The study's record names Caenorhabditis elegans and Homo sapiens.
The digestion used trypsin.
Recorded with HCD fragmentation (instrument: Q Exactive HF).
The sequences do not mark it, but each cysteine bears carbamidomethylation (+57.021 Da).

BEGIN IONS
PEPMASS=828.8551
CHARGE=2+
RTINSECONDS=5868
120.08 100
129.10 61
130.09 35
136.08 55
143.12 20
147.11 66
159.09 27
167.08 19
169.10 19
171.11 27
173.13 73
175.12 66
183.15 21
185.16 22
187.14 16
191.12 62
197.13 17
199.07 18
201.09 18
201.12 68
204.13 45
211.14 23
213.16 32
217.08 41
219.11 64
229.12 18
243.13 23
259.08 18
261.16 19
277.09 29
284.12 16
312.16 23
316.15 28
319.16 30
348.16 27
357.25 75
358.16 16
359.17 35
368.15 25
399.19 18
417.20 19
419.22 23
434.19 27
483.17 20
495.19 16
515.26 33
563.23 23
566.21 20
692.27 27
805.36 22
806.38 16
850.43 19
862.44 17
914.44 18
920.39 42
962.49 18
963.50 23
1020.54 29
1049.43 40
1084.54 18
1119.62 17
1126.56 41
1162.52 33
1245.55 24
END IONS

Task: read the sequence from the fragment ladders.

The precursor at m/z 828.8551, charge 2+, has a neutral mass of 1655.696 Da.

Reading the y ions from the C-terminus, with water plus a proton (19.018) as the start:
y1 147.11: +128.09 = K
y2 204.13: +57.02 = G
y3 319.16: +115.03 = D
y4 434.19: +115.03 = D
y5 563.23: +129.04 = E
y6 692.27: +129.04 = E
y7 805.36: +113.09 = L/I
y8 920.39: +115.03 = D
y9 1049.43: +129.04 = E
y10 1162.52: +113.09 = L/I
Taking the last y ion from MH+ leaves 494.18 = a gap (residues unknown)

b series | from N-terminus | start H+ (1.007):
b2 219.11: +218.10 = a mass that would fit A + F
b4 495.19: +276.08 = a mass that would fit E + M(+15.99)

Combined: {218.10}{276.08}LEDLEEDDGK. These steps give only the mass of each gap. L stands for leucine or isoleucine, which have the same mass.

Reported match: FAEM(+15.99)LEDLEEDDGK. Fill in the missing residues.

- FA: calculated 218.106, observed 218.10
- EM(+15.99): calculated 276.078, observed 276.08
Total: 1655.687 Da calculated, 1655.696 Da from the precursor.

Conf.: 0.99
Peak annotations: F immonium 120.08, y1-H2O 129.10, y1-NH3 130.09, y1 147.11, a2 191.12, y2 204.13, b2 219.11, y3 319.16, internal LED 358.16, y4 434.19, b4 495.19, y5 563.23, y6 692.27, y7 805.36, y8 920.39, y9 1049.43, y10 1162.52, y11-CH4SO 1245.55